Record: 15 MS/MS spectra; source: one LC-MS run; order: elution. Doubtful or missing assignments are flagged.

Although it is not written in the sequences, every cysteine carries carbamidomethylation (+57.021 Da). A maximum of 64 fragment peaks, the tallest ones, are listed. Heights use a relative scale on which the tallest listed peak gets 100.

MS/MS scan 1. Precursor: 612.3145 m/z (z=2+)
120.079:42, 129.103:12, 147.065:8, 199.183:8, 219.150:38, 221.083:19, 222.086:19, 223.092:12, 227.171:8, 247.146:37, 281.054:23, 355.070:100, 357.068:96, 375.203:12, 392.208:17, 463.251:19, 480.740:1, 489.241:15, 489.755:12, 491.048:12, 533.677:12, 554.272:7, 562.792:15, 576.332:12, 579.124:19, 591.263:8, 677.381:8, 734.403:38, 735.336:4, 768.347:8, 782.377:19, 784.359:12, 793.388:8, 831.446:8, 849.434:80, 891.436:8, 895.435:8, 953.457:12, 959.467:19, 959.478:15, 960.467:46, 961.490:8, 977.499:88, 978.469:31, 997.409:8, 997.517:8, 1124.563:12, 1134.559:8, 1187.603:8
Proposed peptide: VFQDGTIASSAK
Confidence: 0.99
Alternatives: none close
Labelled peaks:
mz,ion
120.08,immonium F
129.10,y1-H2O
219.15,a2
247.15,b2
375.20,b3
392.21,y4
463.25,y5
480.74,y10-NH3²⁺
489.24,y10²⁺
554.27,y11-NH3²⁺
562.79,y11²⁺
576.33,y6
677.38,y7
734.40,y8
849.43,y9
959.48,y10-H2O
960.47,y10-NH3
977.50,y10
1124.56,y11

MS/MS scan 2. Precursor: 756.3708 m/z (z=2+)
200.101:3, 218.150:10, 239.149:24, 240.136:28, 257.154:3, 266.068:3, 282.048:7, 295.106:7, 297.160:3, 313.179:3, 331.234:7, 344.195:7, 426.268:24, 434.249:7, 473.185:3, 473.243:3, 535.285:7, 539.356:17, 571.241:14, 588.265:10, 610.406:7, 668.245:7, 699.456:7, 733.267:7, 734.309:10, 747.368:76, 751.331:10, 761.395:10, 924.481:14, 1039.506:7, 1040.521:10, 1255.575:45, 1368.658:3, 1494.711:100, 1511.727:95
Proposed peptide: QKSEDYDIVTGTR
Confidence: 0.90
Alternatives: none close
Labelled peaks:
mz,ion
239.15,b2-H2O
240.14,b2-NH3
344.20,b3
473.24,b4
571.24,b5-NH3
588.27,b5
734.31,b6-NH3
747.37,prec-H2O²⁺
751.33,b6
924.48,y8
1039.51,y9
1255.58,y11

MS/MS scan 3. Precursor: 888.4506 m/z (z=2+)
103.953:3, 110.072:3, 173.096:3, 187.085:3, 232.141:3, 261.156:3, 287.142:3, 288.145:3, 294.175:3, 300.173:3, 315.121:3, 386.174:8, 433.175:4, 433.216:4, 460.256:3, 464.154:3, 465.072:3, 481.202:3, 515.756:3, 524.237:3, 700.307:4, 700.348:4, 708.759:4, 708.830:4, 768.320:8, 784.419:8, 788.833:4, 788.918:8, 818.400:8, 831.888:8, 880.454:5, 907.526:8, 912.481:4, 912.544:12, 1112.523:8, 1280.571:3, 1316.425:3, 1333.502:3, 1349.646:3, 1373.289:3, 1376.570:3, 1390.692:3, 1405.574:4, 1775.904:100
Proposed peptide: AENAYDSIKHSSLVNK
Confidence: 0.90
Alternatives: none close
Labelled peaks:
mz,ion
110.07,immonium H
261.16,y2
386.17,b4
708.83,b13²⁺
784.42,y7
912.54,y8
1112.52,b10-NH3
1775.90,prec

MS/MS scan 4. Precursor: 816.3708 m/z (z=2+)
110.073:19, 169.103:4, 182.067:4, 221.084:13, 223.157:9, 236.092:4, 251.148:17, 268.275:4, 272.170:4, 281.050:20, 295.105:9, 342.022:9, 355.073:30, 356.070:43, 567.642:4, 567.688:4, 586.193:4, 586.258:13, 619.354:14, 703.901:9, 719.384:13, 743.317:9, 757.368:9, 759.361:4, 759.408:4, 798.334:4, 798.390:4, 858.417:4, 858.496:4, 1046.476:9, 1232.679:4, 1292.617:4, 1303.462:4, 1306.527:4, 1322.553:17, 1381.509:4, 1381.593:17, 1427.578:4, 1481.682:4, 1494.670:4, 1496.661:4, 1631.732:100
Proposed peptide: HIGYDSSDKGFDYK
Confidence: 0.90
Alternatives: none close
Labelled peaks:
mz,ion
110.07,immonium H
223.16,a2
251.15,b2
586.26,b5
743.32,b13²⁺
1046.48,y9
1322.55,b12
1381.59,y12
1494.67,y13
1631.73,prec

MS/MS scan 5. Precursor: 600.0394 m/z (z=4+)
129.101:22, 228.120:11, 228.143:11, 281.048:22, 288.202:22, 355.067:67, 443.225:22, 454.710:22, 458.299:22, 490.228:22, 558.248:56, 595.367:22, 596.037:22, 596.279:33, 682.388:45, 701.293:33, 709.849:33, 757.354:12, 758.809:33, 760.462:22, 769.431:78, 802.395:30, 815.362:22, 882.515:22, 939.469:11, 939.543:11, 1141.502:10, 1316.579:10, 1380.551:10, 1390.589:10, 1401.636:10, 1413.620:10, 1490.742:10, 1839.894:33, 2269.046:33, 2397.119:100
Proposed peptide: KAQDDVHNAFCDNLSSHVALR
Confidence: 0.99
Alternatives: none close
Labelled peaks:
mz,ion
288.20,y2
443.23,b4
454.71,b8²⁺
490.23,b9²⁺
558.25,b5
595.37,y5
682.39,y6
701.29,b12²⁺
709.85,y12²⁺
769.43,y7
802.40,y14²⁺
882.52,y8
1401.64,y12-NH3
1839.89,y16
2269.05,y20

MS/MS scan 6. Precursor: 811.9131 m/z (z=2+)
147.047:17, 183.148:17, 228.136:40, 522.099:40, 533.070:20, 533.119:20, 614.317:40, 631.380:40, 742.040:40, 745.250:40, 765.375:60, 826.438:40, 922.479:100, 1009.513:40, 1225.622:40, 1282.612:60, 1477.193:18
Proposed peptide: INLGDTSPALATMYR
Confidence: 0.90
Alternatives: none close
Labelled peaks:
mz,ion
228.14,b2
614.32,b6
922.48,y8
1009.51,y9
1282.61,y12

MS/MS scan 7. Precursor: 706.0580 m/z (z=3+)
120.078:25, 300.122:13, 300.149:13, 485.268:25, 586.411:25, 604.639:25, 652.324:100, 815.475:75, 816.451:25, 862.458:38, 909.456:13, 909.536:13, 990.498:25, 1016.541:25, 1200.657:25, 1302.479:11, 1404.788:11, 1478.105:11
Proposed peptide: GMVGHGIPLPGLATPSALAAASK
Confidence: 0.60
Alternatives: none of these (confidence 0.40)
Labelled peaks:
mz,ion
485.27,y11-H2O²⁺
652.32,b7
815.48,y9
862.46,b9
1016.54,b11
1200.66,b13

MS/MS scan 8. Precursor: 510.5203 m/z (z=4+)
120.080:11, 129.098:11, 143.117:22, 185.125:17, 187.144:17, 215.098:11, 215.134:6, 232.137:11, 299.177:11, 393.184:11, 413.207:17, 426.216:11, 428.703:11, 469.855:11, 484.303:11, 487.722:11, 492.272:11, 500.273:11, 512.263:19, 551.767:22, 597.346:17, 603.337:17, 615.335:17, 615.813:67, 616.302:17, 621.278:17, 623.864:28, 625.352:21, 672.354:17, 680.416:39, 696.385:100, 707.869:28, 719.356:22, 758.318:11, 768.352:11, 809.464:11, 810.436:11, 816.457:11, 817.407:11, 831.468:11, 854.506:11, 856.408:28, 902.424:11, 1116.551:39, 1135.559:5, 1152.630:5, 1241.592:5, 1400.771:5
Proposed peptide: FGHLGLAINFIHWDDRK
Confidence: 0.90
Alternatives: none close
Labelled peaks:
mz,ion
120.08,immonium F
428.70,y6²⁺
512.26,b5
615.81,y9²⁺
625.35,b6
672.35,y10²⁺
696.39,b7
707.87,y11²⁺
719.36,y5
809.46,b8
856.41,y6
1116.55,y8

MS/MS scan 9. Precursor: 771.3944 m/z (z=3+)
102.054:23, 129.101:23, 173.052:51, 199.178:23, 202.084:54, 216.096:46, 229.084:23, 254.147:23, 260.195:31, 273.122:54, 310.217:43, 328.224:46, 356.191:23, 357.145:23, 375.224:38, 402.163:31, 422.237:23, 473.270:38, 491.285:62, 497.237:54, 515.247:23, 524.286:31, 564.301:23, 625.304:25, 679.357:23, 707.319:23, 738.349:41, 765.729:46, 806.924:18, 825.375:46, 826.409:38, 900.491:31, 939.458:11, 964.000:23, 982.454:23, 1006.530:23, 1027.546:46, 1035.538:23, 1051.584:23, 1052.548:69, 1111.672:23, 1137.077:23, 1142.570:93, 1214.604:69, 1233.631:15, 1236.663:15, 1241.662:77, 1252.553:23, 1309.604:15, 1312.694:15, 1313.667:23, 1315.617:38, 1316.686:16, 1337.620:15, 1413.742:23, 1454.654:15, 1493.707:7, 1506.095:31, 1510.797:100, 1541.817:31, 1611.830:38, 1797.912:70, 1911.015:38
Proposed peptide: DGAGTLSVTPTAVDYDFKVDLK
Confidence: 0.99
Alternatives: none close
Labelled peaks:
mz,ion
129.10,y1-H2O
173.05,b2
216.10,a3
260.20,y2
375.22,y3
402.16,b5
497.24,b6-H2O
515.25,b6
765.73,prec-NH3³⁺
1006.53,y18²⁺
1027.55,y8
1142.57,y9
1241.66,y10
1312.69,y11
1413.74,y12
1510.80,y13
1611.83,y14
1797.91,y16
1911.02,y17

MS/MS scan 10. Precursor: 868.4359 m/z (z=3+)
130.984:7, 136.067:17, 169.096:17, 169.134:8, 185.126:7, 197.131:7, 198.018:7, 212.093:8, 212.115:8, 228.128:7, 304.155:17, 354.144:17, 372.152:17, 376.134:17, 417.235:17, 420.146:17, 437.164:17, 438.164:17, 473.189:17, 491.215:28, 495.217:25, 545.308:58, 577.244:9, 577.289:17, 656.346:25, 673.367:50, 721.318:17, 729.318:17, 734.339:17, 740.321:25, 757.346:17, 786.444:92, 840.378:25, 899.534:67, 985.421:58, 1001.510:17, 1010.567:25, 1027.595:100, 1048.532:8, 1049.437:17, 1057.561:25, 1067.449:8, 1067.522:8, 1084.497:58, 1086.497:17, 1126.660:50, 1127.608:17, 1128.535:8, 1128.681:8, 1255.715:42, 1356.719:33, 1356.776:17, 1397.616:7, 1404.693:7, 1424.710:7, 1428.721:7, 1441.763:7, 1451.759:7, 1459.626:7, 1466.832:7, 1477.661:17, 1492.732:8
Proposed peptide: SNSTTPDNPAVYTEVQLIQAGIER
Confidence: 0.90
Alternatives: none close
Labelled peaks:
mz,ion
169.10,internal PA
372.15,b4-H2O
491.22,b5
545.31,y5
656.35,y6-NH3
673.37,y6
786.44,y7
899.53,y8
985.42,b10
1010.57,y9-NH3
1027.60,y9
1048.53,y19-NH3²⁺
1067.45,b11-NH3
1084.50,b11
1126.66,y10
1255.72,y11
1356.78,y12
1459.63,b14-H2O
1477.66,b14

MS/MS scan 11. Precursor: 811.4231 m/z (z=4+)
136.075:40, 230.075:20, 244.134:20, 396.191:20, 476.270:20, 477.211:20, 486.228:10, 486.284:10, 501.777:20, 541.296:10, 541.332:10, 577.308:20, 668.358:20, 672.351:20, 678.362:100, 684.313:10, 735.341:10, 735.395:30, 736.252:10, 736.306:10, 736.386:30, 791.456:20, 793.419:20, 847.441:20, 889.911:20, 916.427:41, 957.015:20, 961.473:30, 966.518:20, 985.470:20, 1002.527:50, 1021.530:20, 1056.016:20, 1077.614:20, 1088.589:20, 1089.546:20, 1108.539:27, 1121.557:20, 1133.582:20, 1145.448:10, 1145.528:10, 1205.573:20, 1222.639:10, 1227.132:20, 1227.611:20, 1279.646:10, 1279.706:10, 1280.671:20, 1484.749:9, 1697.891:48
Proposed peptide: DKPVGSVQYDLETLLDNPKQPNLTTAVMR
Confidence: 0.90
Alternatives: none close
Labelled peaks:
mz,ion
136.08,immonium Y
476.27,y4
501.78,y9²⁺
577.31,y5
678.36,y6
735.40,y13²⁺
791.46,y7
793.42,b8-H2O
1002.53,y9
1280.67,y22²⁺
1697.89,y15

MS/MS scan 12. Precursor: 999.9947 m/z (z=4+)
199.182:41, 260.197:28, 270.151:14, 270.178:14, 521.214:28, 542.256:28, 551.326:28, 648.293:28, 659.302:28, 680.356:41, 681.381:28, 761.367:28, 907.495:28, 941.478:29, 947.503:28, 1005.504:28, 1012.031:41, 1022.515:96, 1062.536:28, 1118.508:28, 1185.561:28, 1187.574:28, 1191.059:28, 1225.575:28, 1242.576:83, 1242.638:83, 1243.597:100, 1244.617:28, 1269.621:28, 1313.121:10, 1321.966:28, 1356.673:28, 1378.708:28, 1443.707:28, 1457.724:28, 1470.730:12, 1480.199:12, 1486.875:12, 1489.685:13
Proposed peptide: ILDEYLSLHPQKDWANVTETNSSLGYDNLEQYLK
Confidence: 0.90
Alternatives: none close
Labelled peaks:
mz,ion
199.18,a2
260.20,y2
551.33,y4
680.36,y5
907.50,y7
947.50,b8
1005.50,y8-NH3
1012.03,b17²⁺
1022.52,y8
1062.54,b18²⁺
1185.56,y9
1225.58,y10-NH3
1242.58,y10
1269.62,b22-NH3²⁺
1313.12,b23-NH3²⁺

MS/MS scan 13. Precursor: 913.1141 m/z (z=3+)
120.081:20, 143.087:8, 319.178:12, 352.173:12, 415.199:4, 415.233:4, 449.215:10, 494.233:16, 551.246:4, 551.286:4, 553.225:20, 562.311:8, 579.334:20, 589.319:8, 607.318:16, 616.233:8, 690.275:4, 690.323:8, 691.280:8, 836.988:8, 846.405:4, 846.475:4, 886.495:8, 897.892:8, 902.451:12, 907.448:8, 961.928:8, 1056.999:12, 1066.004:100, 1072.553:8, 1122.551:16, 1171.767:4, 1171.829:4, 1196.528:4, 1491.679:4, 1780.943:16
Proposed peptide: AAGFFLPLSGGIDSCATAVIVHSMCR
Confidence: 0.90
Alternatives: none close
Labelled peaks:
mz,ion
120.08,immonium F
494.23,b5
553.23,y4
589.32,b6-H2O
607.32,b6
690.28,y5
886.50,b9-H2O
902.45,y7
907.45,prec-NH3³⁺
1057.00,y20-H2O²⁺
1066.00,y20²⁺
1072.55,y9
1122.55,y21²⁺
1491.68,y13

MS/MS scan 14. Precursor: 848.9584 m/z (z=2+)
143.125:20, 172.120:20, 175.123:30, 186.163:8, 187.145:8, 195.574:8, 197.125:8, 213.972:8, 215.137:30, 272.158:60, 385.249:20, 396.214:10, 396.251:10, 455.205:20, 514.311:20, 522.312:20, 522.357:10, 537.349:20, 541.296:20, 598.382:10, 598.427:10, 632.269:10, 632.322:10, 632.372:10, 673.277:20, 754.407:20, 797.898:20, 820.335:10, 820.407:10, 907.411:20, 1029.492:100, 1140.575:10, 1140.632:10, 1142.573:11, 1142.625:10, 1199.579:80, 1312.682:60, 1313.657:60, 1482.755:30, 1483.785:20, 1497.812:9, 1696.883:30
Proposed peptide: TIGIIGLGDMGFLYAR
Confidence: 0.90
Alternatives: none close
Labelled peaks:
mz,ion
175.12,y1
187.15,a2
197.13,b2-H2O
215.14,b2
272.16,b3
385.25,b4
522.31,y4
537.35,b6-H2O
1029.49,y9
1142.57,y10
1199.58,y11
1312.68,y12
1482.76,y14

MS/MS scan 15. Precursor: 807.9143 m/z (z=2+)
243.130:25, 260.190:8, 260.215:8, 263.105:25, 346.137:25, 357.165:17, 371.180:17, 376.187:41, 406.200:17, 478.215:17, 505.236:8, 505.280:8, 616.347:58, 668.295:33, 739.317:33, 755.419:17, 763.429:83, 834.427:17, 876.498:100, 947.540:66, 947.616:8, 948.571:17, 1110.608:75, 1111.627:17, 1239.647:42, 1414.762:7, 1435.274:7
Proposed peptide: DFLEYAIFPCVLK
Confidence: 0.99
Alternatives: none close
Labelled peaks:
mz,ion
263.11,b2
376.19,b3
406.20,internal LEY
505.24,b4
616.35,y5
668.30,b5
739.32,b6
763.43,y6
876.50,y7
947.54,y8
1110.61,y9
1239.65,y10

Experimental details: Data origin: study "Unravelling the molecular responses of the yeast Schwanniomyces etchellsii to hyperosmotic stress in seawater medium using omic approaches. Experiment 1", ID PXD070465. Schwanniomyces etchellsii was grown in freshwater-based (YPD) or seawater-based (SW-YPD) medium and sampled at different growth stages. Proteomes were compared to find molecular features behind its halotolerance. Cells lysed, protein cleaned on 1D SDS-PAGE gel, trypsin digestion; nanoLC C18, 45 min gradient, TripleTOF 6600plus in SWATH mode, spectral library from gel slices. Sample conditions: organism: Schwanniomyces etchellsii; strain: CECT 11406; material: yeast cells. The proteins were cleaved with trypsin. The measurements were made on TripleTOF 6600+.